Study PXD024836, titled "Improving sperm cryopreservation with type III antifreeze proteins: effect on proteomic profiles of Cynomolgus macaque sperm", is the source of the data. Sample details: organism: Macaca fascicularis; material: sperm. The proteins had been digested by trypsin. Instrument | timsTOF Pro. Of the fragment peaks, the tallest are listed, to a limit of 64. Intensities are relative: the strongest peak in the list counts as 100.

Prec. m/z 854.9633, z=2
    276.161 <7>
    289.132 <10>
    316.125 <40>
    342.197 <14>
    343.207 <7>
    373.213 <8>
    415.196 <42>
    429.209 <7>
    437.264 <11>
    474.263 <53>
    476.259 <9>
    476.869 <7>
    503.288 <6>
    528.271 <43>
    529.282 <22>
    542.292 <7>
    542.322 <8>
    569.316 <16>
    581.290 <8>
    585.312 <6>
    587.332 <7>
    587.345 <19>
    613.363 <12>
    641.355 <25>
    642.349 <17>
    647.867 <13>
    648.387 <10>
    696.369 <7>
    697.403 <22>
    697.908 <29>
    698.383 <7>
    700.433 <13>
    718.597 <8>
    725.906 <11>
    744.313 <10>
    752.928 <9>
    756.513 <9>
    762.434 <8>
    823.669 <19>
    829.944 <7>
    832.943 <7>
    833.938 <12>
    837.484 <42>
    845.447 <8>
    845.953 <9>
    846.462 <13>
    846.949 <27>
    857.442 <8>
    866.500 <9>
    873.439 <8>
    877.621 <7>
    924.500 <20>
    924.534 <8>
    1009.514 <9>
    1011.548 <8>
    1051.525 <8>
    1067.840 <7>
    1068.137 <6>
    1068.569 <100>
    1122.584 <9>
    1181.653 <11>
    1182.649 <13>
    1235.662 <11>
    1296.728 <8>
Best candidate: WEVLIGSSHILTPTR
P(correct): 0.99
Molecular formula: C78H125N21O22
Theoretical neutral mass: 1707.9308 Da
Mass error: -11.0 ppm
Backbone bonds with an ion: 12 of 14
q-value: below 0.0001
Precursor neutral mass: 1707.912 Da
Residues the ladder does not order: W1-E2, T14-R15
Identified fragments: y10 at 1068.569, y4 at 474.263, b4 at 528.271, y7 at 837.484, b3 at 415.196, b2 at 316.125, y13 2+ isotope at 697.908, b5 at 641.355, y13 2+ at 697.403, y5 at 587.345, int(EVL) at 342.197, y12 2+ at 647.867, precursor-NH3 2+ at 846.462, y11 isotope at 1182.649, y6 at 700.433, a5 at 613.363, b11 at 1235.662, y11 at 1181.653, y14-H2O 2+ at 752.928, precursor-H2O 2+ at 845.953, b10 at 1122.584, b9 at 1009.514, y10-NH3 at 1051.525, y8 at 924.534, y9 at 1011.548, y3 at 373.213, y2 at 276.161, b6 at 698.383